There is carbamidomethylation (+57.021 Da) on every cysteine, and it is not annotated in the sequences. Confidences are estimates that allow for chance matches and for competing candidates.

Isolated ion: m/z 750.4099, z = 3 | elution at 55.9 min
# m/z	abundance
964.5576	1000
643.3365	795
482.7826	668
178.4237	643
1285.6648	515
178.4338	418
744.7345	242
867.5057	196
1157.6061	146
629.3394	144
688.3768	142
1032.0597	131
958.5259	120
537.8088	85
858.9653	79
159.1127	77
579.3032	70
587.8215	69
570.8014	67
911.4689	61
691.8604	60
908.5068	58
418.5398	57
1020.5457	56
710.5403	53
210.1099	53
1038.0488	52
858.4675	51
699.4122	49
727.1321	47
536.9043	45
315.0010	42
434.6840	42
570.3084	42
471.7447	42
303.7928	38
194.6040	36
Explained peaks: {"a(2)": 159.1127, "y(9)^2+": 482.7826, "y(10)-H2O^2+": 537.8088, "b(10)^2+": 579.3032, "b(11)^2+": 643.3365, "y(18)^3+": 688.3768, "b(12)^2+": 691.8604, "y(6)": 699.4122, "precursor-NH3^3+": 744.7345, "y(15)^2+": 858.4675, "y(15)^2+ M+1": 858.9653, "y(8)": 867.5057, "y(17)^2+": 958.5259, "y(9)": 964.5576, "b(9)": 1020.5457, "y(18)^2+": 1032.0597, "b(19)^2+": 1038.0488, "b(10)": 1157.6061, "b(11)": 1285.6648}
Rank 1: SVFTVTRQTHQPPAPNSLIR
Chance of being right: 0.90
Modifications: none; Calculated monoisotopic mass: 2248.2076 Da; Mass error: +0.1 ppm; Bonds covered: 9 of 19; Measured neutral mass: 2248.208 Da; Order not shown by the fragments: S1-V2, T4-V5, T6-T9, P13-A14, P15-I19

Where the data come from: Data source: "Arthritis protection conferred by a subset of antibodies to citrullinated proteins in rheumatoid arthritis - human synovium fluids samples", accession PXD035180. The sample derives from Homo sapiens. Experimental condition: material: synovial fluid, immunoprecipitated; clinical group: rheumatoid arthritis. Digest: trypsin. Mass spectrometer: Orbitrap Fusion Lumos. Fragmentation method: HCD.